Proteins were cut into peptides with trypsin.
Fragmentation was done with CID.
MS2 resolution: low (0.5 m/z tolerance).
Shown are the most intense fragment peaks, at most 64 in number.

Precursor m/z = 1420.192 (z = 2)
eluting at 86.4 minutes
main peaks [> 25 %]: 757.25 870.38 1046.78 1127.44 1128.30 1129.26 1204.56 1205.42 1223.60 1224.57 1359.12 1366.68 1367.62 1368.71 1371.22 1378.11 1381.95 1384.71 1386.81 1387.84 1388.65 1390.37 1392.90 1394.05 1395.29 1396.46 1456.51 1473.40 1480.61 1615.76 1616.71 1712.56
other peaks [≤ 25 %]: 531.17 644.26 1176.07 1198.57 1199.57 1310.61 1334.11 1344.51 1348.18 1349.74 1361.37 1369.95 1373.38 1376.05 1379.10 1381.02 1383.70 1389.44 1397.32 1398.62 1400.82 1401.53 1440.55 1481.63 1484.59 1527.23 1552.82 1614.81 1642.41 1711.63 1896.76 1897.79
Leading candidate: [+57.0215]-DC[+57.0215]VGPEVENAC[+57.0215]ANPAAGTVILLENLR - 80%; or D[+57.0215]C[+57.0215]VGPEVENAC[+57.0215]ANPAAGTVILLENLR - 5%
Too few site-determining ions to place the modification firmly.
Observed mass: 2838.369 Da
Annotation for the first candidate: 1366.68 = y13, 1367.62 = y13 iso1, 1128.30 = b10, 1712.56 = b16, 870.38 = y7, 1204.56 = y23(2+), 1127.44 = y10 or y21(2+), 757.25 = y6, 1480.61 = y14, 1129.26 = b10 iso1, 1473.40 = b13, 644.26 = y5, 1176.07 = y22(2+), 1198.57 = y11, 1334.11 = y25(2+), 1481.63 = y14 iso1, 1199.57 = y11 iso1, 531.17 = y4, 1711.63 = y16, 1897.79 = y18 iso1, 1896.76 = y18